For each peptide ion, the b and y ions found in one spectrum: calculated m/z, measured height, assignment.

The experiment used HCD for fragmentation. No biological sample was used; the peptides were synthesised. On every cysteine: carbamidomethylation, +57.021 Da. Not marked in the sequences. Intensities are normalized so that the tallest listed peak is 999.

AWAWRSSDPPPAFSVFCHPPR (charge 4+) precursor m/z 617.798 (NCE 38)
175.119 254 y1
253.645 53 y4^2
258.124 505 b2
272.172 121 y2
329.161 79 b3
333.661 37 y5^2
369.224 999 y3
407.195 80 y6^2
438.885 80 y11^3
456.729 57 y7^2
471.236 110 y12^3
480.720 20 b8^2
500.245 102 y8^2
503.587 37 y13^3
506.283 240 y4
515.240 20 b4
529.246 43 b9^2
573.779 150 y9^2
577.773 30 b10^2
609.298 86 y10^2
626.299 15 b11^2
657.824 330 y11^2
666.314 235 y5
671.341 35 b5
706.351 394 y12^2
754.877 70 y13^2
813.382 483 y6
845.405 31 b7
912.451 172 y7
960.432 495 b8
999.483 301 y8
1057.485 83 b9
1146.551 181 y9
1147.534 118 b20^2
1217.588 133 y10
1314.641 230 y11
1411.694 27 y12

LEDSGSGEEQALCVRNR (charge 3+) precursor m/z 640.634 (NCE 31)
175.119 22 y1
243.134 214 b2
289.162 8 y2
352.685 5 y5^2
358.161 58 b3
409.227 6 y6^2
444.745 10 y7^2
445.193 10 b4
508.775 46 y8^2
573.296 57 y9^2
637.817 23 y10^2
666.328 128 y11^2
709.844 122 y12^2
738.355 243 y13^2
781.871 418 y14^2
839.384 999 y15^2
888.483 3 y7
903.905 246 y16^2

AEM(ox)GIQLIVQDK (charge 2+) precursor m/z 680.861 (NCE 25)
147.113 69 y1
201.087 210 b2
262.140 271 y2
348.122 275 b3
390.198 466 y3
405.144 254 b4
422.250 6 y7^2
478.792 10 y8^2
489.267 819 y4
518.228 358 b5
580.821 990 y10^2
602.351 418 y5
645.342 82 y11^2
646.286 152 b6
715.435 430 y6
759.371 225 b7
843.493 999 y7
872.455 225 b8
956.578 133 y8
971.523 116 b9
1013.599 626 y9
1099.582 36 b10
1160.634 160 y10
1214.609 13 b11

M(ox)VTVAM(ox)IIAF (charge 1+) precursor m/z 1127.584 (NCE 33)
247.111 608 b2
348.159 669 b3
447.227 374 b4
518.264 902 b5
665.300 999 b6
778.384 503 b7

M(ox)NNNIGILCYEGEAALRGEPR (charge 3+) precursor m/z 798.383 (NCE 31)
175.119 152 y1
262.086 201 b2
272.172 571 y2
376.129 108 b3
435.251 30 y8^2
458.236 26 y4
490.171 159 b4
528.283 111 y10^2
603.255 83 b5
674.336 37 y12^2
754.352 226 y13^2
810.894 404 y14^2
867.436 124 y15^2
895.946 999 y16^2
952.488 338 y17^2
1009.510 133 y18^2
1066.531 38 y19^2

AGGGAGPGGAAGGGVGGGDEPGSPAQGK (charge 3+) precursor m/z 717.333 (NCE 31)
129.066 31 b2
147.113 204 y1
186.087 36 b3
204.134 175 y2
243.109 91 b4
314.146 67 b5
332.193 118 y3
371.198 516 y8^2
468.220 48 b7
500.283 450 y5
525.242 66 b8
582.263 57 b9
587.315 73 y6
628.299 54 y14^2
644.336 159 y7
653.300 110 b10
685.321 44 y16^2
724.337 108 b11
741.389 999 y8
781.359 47 b12
841.890 179 y21^2
870.432 141 y9
895.402 233 b14
985.458 60 y10
994.470 97 b15
1042.480 51 y11
1099.501 63 y12
1156.523 111 y13
1280.561 50 b19